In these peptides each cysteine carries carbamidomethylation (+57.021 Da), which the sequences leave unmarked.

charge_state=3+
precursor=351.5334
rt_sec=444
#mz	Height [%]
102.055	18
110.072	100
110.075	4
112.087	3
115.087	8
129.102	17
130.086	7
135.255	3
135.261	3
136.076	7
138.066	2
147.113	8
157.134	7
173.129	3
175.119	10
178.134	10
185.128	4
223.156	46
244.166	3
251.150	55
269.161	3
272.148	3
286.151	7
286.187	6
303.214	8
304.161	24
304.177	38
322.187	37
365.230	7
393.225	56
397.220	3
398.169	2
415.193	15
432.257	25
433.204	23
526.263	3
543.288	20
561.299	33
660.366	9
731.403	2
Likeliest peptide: HLAAVEERK
Conf.: secure, 99%
Mods: none
Precursor mass error: +0.9 ppm
Share of listed intensity explained: 82%
Cleavages seen: 7 of 8
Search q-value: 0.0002
Explained peaks:
147.11,y1 +K
303.21,y2 +R
432.26,y3 +E
561.30,y4 +E
660.37,y5 +V
731.40,y6 +A
251.15,b2 +HL
322.19,b3 +A
393.23,b4 +A
129.10,y1-H2O
130.09,y1-NH3
286.19,y2-NH3
543.29,y4-H2O
272.15,y4-H2O++
304.18,b3-H2O
223.16,a2
365.23,a4
157.13,internal LA-CO
185.13,internal LA
286.15,internal ER
415.19,internal EER
102.06,E immonium
110.07,H immonium
112.09,R-NH3 immonium

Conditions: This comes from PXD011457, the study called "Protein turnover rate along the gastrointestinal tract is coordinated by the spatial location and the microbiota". The biological material was derived from Mus musculus. Digestion: trypsin. Fragmentation | HCD.